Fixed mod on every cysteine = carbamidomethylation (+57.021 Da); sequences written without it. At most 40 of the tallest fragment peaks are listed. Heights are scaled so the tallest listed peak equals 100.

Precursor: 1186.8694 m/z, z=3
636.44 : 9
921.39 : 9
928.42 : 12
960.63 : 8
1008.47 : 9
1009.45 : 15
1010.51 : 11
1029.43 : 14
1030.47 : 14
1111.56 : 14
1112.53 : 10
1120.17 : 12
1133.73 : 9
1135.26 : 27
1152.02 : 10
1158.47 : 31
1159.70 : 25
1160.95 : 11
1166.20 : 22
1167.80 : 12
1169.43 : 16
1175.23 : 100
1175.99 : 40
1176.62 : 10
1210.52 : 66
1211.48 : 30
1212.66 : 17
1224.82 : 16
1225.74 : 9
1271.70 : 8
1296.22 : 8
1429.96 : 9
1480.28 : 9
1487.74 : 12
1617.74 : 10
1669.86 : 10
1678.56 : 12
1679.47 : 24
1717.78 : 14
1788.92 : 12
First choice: TTSGGDKDEGYVPSNYVATEDTLETYEWFVGK
Confidence in the match: probable
PTMs: none
Molecular formula: C158H228N36O58
Precursor error: -3.8 ppm
Bond coverage: 10 of 31
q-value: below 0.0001
Measured neutral mass: 3557.586 Da
Residues whose order the peaks leave open: T1-Y11, P13-V17, T19-E20, D21-T22, Y26-E27, W28-K32
Peak annotations: 636.44 is y5, 921.39 is b18++, 928.42 is y7, 1029.43 is y8, 1111.56 is b11, 1112.53 is b11 iso1, 1158.47 is y9, 1166.20 is y20-H2O++, 1175.23 is y20++, 1210.52 is b12, 1211.48 is b12 iso1, 1224.82 is y21++, 1271.70 is y10, 1487.74 is y12, 1678.56 is b30++ or y30++, 1717.78 is y14, 1788.92 is y15

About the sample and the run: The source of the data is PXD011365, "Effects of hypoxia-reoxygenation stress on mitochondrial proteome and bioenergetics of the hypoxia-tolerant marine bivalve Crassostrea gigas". The sample material stems from Magallana gigas. The sample: material: gill mitochondria; extract: phosphoprotein-enriched mitochondrial proteins. Proteolysis was carried out with trypsin. Fragment masses are of low resolution, good to about 0.5 m/z.